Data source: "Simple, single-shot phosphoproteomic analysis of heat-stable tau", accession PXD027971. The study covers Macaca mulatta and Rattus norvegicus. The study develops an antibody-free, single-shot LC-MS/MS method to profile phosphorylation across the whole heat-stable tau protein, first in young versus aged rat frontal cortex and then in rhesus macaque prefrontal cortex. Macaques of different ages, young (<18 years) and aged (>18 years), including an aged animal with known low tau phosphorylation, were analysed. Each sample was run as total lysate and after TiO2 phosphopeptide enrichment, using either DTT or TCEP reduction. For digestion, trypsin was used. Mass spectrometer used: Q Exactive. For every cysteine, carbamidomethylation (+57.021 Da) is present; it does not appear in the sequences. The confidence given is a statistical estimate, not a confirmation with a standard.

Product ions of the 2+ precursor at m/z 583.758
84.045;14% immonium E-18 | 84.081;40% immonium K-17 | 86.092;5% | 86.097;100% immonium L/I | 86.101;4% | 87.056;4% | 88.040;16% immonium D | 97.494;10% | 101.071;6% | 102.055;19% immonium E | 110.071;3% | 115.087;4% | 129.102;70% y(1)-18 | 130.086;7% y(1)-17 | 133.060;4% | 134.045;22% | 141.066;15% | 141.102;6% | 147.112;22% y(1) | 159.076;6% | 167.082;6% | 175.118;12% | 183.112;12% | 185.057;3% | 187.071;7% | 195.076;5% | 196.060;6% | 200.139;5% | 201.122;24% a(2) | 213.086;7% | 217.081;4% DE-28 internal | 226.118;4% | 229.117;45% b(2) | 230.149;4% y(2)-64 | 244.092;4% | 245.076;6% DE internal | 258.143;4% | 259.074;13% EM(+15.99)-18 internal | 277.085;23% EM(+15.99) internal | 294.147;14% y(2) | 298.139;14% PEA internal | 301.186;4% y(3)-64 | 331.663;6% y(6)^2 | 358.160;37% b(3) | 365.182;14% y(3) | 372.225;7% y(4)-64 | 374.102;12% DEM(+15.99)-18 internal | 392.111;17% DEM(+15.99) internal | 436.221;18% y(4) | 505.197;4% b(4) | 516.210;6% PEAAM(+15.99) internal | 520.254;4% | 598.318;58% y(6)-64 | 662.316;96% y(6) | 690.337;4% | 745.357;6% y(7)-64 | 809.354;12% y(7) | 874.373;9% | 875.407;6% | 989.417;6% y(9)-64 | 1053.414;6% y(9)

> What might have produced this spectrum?
IDEM(+15.99)PEAAM(+15.99)K
Confidence: 99%

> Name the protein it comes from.
Heparin binding growth factor (HDGF, H9YWW7, Macaca mulatta), residues 46 to 55; the same sequence is also encoded elsewhere (other genes: 1).

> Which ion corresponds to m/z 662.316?
m/z 662.316 is due to y(6), that is, the last 6 residues (PEAAMK), charge 1+.

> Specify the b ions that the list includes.
b2, b3 and b4.